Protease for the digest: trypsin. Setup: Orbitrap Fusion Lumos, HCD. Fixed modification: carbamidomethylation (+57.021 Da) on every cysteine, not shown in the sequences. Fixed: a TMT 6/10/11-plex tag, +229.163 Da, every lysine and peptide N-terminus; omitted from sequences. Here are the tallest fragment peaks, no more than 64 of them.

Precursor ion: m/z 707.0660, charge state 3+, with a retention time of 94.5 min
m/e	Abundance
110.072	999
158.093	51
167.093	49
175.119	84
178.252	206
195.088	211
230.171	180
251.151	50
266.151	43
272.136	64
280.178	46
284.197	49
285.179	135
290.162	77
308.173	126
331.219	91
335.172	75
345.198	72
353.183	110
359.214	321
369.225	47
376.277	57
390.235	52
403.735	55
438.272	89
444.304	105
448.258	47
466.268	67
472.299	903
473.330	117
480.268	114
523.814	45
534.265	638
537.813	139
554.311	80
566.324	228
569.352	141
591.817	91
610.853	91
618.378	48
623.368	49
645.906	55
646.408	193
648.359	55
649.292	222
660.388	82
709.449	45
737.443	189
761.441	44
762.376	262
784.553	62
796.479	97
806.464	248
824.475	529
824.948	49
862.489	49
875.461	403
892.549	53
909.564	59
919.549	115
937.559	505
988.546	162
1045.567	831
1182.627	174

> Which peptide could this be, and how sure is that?
  ELPPASLHGILLDSSAGGR [firm, 99%]

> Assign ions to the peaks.
110.072	immonium H
472.299	b2
1045.567	y11
534.265	y6
824.475	b6
937.559	b7
875.461	y9
359.214	b1
762.376	y8
806.464	b6-H2O
566.324	b9 2+
649.292	y7
195.088	HG internal
737.443	b5
230.171	whole tag
1182.627	y12
988.546	y10
569.352	b3
537.813	b8 2+
308.173	LHG internal
919.549	b7-H2O
353.183	PPAS internal
444.304	a2
796.479	a6
591.817	y12 2+
331.219	a1
175.119	y1
466.268	PPASL internal
272.136	y3-NH3
909.564	a7
648.359	y13 2+
158.093	y1-NH3
251.151	LH internal
167.093	HG-CO internal
284.197	GIL internal
709.449	a5
266.151	PPA internal